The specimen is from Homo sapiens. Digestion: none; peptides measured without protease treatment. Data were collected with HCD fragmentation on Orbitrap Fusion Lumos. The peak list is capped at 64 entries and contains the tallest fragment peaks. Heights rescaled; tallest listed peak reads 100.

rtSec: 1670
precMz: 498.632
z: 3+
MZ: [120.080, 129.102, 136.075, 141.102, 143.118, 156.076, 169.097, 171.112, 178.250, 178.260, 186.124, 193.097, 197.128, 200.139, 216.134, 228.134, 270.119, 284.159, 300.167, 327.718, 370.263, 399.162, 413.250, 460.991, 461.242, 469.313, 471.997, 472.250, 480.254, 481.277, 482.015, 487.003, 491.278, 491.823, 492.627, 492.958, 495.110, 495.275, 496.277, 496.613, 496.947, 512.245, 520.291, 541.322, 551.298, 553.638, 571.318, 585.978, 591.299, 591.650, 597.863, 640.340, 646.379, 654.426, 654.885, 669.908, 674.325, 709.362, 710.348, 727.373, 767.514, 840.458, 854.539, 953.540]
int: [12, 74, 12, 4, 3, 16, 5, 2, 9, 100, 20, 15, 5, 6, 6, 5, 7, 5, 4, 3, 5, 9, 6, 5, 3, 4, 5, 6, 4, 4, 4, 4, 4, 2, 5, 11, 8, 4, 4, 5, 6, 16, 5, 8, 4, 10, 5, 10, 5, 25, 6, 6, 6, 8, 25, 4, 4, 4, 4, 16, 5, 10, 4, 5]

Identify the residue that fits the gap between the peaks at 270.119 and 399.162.
The spacing of 129.043 matches glutamate (E), whose residue mass is 129.043.

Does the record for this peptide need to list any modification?
No, nothing to report.

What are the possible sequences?
GKNIKIISKIENH, probability 0.99

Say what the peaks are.
156.076 y1+
270.119 y2+
399.162 y3+
512.245 y4+
640.340 y5+
727.373 y6+
840.458 y7+
953.540 y8+
541.322 y9++
597.863 y10++
654.885 y11++
186.124 b2+
300.167 b3+
413.250 b4+
654.426 b6+
327.718 b6++
767.514 b7+
854.539 b8+
491.823 b9++
669.908 b12++
709.362 y6-H2O+
710.348 y6-NH3+
169.097 b2-NH3+
492.627 p-H2O+++
492.958 p-NH3+++
469.313 int. NIKI

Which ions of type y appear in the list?
y1, y2, y3, y4, y5, y6, y7, y8, y9, y10 and y11.

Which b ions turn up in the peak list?
b2, b3, b4, b6, b7, b8, b9 and b12.

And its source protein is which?
Pyruvate kinase PKM (PKM, P14618), residues 262 to 274.